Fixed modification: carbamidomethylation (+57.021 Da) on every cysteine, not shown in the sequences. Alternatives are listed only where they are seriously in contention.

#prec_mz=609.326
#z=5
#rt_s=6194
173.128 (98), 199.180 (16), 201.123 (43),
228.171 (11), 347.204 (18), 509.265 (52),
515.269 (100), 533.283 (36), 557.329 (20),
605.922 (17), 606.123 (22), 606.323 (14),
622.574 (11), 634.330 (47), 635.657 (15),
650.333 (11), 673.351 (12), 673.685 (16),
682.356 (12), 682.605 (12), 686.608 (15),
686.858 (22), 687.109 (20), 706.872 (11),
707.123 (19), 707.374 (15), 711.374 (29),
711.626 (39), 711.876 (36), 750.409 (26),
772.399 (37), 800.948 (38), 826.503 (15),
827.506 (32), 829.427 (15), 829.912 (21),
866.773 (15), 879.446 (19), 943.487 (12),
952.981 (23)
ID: SLVKEPNKELFVDWRPYLGHTWTAR (prob. 90%)
Modified residues: none; Chemical formula: C142H212N38O37; Monoisotopic mass: 3041.5876 Da; Intensity explained: 59%
Marked peaks:
* 173.128 = a2
* 201.123 = b2
* 228.171 = int(VK)
* 347.204 = y3
* 515.269 = y12+++
* 533.283 = y4
* 557.329 = b5
* 605.922 = precursor-NH3^5
* 606.123 = precursor-NH3^5 isotope
* 606.323 = precursor-NH3^5 2nd isotope
* 634.330 = y5
* 635.657 = y15+++
* 673.351 = y16+++
* 673.685 = y16+++ isotope
* 750.409 = b13++
* 772.399 = y12++
* 829.427 = y20+++
* 829.912 = y13++
* 879.446 = y14++
* 952.981 = y15++

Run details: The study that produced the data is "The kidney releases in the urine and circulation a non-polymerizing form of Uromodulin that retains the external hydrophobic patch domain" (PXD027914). Experimental condition: organism: Homo sapiens; method: Orbitrap Fusion Lumos, trypsin digest, EThcD. Protease: trypsin. Spectra were acquired by HCD fragmentation.